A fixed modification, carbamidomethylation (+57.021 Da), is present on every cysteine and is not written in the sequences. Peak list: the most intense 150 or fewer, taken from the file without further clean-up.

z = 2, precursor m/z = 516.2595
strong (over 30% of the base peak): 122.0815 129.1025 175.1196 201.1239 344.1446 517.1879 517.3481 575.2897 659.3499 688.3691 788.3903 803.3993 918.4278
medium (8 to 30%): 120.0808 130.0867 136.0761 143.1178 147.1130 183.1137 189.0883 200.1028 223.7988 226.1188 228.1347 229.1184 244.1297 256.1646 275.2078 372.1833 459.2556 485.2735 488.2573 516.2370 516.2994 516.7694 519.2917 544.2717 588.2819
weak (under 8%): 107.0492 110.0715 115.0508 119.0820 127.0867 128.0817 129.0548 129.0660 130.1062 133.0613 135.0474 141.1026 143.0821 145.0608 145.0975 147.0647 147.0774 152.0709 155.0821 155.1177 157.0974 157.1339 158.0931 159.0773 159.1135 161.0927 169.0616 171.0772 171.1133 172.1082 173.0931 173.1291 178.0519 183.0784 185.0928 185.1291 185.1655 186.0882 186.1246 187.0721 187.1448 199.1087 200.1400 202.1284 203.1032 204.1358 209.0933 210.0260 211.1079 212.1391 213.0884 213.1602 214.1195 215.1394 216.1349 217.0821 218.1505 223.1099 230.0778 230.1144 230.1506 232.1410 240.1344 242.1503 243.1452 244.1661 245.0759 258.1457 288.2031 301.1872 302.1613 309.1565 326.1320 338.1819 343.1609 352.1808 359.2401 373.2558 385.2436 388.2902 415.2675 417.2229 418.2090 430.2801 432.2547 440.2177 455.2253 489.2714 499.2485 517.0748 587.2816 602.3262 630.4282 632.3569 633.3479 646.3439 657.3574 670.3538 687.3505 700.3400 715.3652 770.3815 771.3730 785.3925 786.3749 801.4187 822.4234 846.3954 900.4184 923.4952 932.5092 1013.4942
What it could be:
1) IDDLSANQR: 0.99
Modified residues: none
Error: +0.1 ppm
Bonds covered: 7 of 8
Measured neutral mass: 1030.504 Da
Residues the ladder does not order: N7-Q8
Fragment ions:
- y5, 575.2897
- y7, 803.3993
- y8, 918.4278
- b3, 344.1446
- y1, 175.1196
- y6, 688.3691
- a2, 201.1239
- b2, 229.1184
- y4, 488.2573
- b2-H2O, 211.1079
- y3, 417.2229
- b3-H2O, 326.1320
- y1-NH3, 158.0931
- y8-H2O, 900.4184
- a2 M+1, 202.1284
- y7-NH3, 786.3749
- y7-H2O, 785.3925

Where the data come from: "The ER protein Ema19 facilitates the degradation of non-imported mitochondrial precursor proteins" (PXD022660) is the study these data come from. Species in the dataset: Chlamydomonas reinhardtii and Saccharomyces cerevisiae. Sample details: material: cell lysate; medium: full medium with 2% glucose; extract: GFP-Trap co-immunoprecipitation, on-bead tryptic digest. The proteins underwent trypsin digestion. Instrument: Q Exactive HF. Peaks come from MaxQuant's processed lists, in which most multiply charged fragments are given as 1+.